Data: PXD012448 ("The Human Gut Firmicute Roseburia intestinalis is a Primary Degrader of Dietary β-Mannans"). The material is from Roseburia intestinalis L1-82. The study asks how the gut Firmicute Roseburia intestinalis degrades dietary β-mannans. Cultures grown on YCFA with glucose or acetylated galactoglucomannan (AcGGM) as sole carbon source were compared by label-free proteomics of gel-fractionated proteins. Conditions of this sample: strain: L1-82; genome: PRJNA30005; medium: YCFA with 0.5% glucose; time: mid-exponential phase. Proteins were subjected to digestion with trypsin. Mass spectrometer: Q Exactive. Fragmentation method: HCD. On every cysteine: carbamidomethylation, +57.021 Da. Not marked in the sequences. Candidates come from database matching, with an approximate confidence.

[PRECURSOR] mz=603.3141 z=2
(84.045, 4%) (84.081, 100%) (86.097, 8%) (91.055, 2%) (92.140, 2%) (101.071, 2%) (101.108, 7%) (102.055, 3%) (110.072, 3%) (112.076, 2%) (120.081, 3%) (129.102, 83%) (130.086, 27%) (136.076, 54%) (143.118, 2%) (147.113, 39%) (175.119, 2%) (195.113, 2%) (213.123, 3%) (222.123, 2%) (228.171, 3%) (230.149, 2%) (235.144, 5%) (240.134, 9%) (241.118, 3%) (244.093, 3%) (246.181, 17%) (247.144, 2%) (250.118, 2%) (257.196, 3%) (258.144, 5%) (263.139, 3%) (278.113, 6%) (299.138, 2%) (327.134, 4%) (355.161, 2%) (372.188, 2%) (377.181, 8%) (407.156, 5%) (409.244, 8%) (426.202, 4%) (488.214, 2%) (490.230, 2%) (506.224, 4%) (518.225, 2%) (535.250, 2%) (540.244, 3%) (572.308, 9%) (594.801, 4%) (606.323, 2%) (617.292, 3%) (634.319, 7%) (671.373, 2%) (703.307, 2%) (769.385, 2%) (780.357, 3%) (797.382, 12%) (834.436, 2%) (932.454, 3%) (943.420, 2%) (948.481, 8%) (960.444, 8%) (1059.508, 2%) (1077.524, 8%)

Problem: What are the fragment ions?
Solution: imm(K-17) (84.081); y1-18 (129.102); imm(Y) (136.076); y1 (147.113); y1-17 (130.086); y2 (246.181); b6 (797.382); y4 (572.308); b2-18 (240.134); y8 (1077.524); y7 (948.481); y3 (409.244); b7 (960.444); int. NYV (377.181); a1 (101.108); b5 (634.319); int. NY (278.113); int. ENY (407.156); int. YV-28 (235.144); b2 (258.144); int. YY (327.134); int. YVY (426.202); p-17^2 (594.801); int. ENYV (506.224); imm(E-18) (84.045); a7 (932.454); int. YV (263.139); b6-17 (780.357); y2-18 (228.171); b5-17 (617.292); int. EN (244.093); int. NYVY (540.244); b2-17 (241.118); imm(E) (102.055); b3-17 (355.161); y5 (671.373); int. YY-28 (299.138); a5 (606.323); y6 (834.436); b8 (1059.508); b4 (535.250); a6 (769.385); b4-17 (518.225); b7-17 (943.420); b3 (372.188); int. NY-28 (250.118); a2 (230.149)

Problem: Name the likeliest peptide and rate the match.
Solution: KENYVYYVK (prob. 99%)